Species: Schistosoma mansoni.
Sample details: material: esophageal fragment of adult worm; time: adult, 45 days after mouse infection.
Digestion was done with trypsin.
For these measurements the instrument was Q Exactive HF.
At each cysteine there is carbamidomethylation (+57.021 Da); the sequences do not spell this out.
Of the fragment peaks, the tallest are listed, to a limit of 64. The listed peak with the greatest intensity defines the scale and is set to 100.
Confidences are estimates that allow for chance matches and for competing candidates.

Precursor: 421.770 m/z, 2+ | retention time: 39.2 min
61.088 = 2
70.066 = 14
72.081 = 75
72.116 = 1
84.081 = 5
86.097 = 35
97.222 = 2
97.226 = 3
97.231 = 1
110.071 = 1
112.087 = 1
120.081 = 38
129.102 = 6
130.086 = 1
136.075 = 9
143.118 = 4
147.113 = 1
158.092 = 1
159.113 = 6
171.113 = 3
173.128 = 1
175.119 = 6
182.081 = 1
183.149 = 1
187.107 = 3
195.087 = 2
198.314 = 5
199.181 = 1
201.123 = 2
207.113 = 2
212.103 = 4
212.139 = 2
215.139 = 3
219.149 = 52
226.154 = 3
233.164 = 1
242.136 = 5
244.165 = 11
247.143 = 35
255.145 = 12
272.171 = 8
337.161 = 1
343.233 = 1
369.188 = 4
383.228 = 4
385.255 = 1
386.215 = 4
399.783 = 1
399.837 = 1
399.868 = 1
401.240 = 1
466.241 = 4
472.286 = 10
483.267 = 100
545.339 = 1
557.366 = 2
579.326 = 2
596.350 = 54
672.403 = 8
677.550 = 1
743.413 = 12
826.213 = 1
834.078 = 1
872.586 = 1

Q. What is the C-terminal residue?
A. The residue is lysine (K).

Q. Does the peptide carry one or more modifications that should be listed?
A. No reportable modification.

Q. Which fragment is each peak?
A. 147.113 [y1], 244.165 [y2], 343.233 [y3], 557.366 [y5], 187.107 [b2], 129.102 [y1-H2O], 130.086 [y1-NH3], 226.154 [y2-H2O], 159.113 [a2], 401.240 [int SVTL], 70.066 [imm(P)], 72.081 [imm(V)], 84.081 [imm(K-NH3)], 86.097 [imm(L/I)]

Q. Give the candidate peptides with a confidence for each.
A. VSVTLVPK
P(correct): 98%
Runners-up: none
Further peaks fit a co-eluting peptide: VFLPNPR/2 at m/z 421.75, with 175.119 [y1], 247.143 [b2], 272.171 [y2], 386.215 [y3], 483.267 [y4], 596.350 [y5], 743.413 [y6]